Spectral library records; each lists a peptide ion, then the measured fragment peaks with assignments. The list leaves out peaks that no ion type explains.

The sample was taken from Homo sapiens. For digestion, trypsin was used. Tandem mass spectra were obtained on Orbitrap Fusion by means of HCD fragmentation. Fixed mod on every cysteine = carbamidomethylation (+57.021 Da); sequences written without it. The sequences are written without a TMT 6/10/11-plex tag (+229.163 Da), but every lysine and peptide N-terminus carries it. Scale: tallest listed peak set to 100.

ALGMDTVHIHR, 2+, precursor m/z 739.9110
110.07 39 imm H
158.09 10 y(1)-NH3
175.12 79 y(1)
230.17 100 whole tag
273.21 28 a(1)
295.15 17 y(2)-NH3
301.21 55 b(1)
312.18 24 y(2)
386.30 12 a(2)
414.29 33 b(2)
471.31 12 b(3)
527.78 33 b(8)++
545.29 14 y(4)-NH3
562.32 15 y(4)
602.35 10 b(4)
717.38 75 b(5)
730.90 28 prec-H2O++
731.40 74 prec-NH3++
762.44 72 y(6)
818.43 23 b(6)
877.46 20 y(7)
889.50 11 a(7)
917.50 61 b(7)
1054.55 65 b(8)
1065.52 59 y(9)
1167.64 29 b(9)
1178.61 51 y(10)
Probability: 99%